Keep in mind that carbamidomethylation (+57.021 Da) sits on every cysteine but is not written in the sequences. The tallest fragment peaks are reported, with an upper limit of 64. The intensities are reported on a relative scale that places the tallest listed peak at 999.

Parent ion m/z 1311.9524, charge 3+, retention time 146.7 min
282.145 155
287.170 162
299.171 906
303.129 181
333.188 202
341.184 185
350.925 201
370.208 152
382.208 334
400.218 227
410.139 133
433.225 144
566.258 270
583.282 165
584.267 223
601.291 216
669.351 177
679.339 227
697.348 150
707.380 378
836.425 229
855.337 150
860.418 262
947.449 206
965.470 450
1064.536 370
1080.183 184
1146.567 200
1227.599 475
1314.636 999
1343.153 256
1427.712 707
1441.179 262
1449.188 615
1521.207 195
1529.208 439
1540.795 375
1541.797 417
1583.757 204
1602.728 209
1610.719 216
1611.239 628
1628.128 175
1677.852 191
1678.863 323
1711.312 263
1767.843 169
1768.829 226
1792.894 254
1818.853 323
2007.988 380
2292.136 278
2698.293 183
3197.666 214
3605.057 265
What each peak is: 333.188 [y3]; 707.380 [y6]; 836.425 [y7]; 965.470 [y8]; 1064.536 [y9]; 1227.599 [y10]; 1314.636 [y11]; 1427.712 [y12]; 1540.795 [y13]; 1677.852 [y14]; 1792.894 [y15]; 2007.988 [y17]; 2292.136 [y20]; 1146.567 [y20 2+]; 1343.153 [y23 2+]; 1449.188 [y25 2+]; 1529.208 [y26 2+]; 1610.719 [y27 2+]; 1767.843 [y30 2+]; 299.171 [b3]; 400.218 [b4]; 601.291 [b6]; 947.449 [y8-H2O]; 282.145 [b3-NH3]; 382.208 [b4-H2O]; 583.282 [b6-H2O]; 584.267 [b6-NH3]; 697.348 [b7-NH3]; 860.418 [b8-NH3]; 303.129 [int TNS]; 410.139 [int DYM]; 1541.797 [y13 isotope]; 1678.863 [y14 isotope]
Hits: {"NALTNSLYCPDYMVGNITNDHLLSYVEENFITGR": "99%"}
Mods: only the fixed ones; Molecular formula: C172H261N45O57S2; Theoretical neutral mass: 3932.8349 Da; Mass error: +0.1 ppm; Intensity explained: 69%; Bond coverage: 20 of 33; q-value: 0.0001; Protein's organism: Sparus aurata; Measured neutral mass: 3932.835 Da; Residues whose order the peaks leave open: N1-L3, N5-S6, P10-D11, Y12-V14, G15-I17, T18-N19, N29-I31, T32-R34

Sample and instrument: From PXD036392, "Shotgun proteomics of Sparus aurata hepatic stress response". The sample originates from Sparus aurata. Proteolytic enzyme: trypsin. Spectrometer: Q Exactive.